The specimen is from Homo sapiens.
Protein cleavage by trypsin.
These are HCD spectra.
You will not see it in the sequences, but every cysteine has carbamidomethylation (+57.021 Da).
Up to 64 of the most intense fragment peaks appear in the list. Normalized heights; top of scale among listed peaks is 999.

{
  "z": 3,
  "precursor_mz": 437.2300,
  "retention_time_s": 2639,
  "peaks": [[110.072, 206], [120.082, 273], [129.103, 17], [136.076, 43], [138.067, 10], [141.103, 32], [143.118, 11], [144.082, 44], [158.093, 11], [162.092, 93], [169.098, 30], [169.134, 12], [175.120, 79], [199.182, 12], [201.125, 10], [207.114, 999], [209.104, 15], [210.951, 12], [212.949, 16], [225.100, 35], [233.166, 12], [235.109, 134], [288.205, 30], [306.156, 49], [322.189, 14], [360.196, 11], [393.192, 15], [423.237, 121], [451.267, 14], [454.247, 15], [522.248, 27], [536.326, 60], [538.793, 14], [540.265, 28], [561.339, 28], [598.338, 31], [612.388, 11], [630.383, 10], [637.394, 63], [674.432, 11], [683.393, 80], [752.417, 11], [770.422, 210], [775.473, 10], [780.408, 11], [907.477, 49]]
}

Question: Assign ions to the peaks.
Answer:
m/z 175.120: y1
m/z 322.189: y2
m/z 423.237: y3
m/z 536.326: y4
m/z 683.393: y5
m/z 770.422: y6
m/z 907.477: y7
m/z 454.247: y7²⁺
m/z 235.109: b2
m/z 540.265: b5
m/z 158.093: y1-NH3
m/z 752.417: y6-H2O
m/z 522.248: b5-H2O
m/z 207.114: a2
m/z 141.103: int PA-CO
m/z 169.098: int PA
m/z 209.104: int AH
m/z 225.100: int HS
m/z 306.156: int PAH
m/z 393.192: int PAHS
m/z 110.072: Imm-H
m/z 120.082: Imm-F

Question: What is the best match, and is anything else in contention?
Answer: SFPAHSFITFR - firm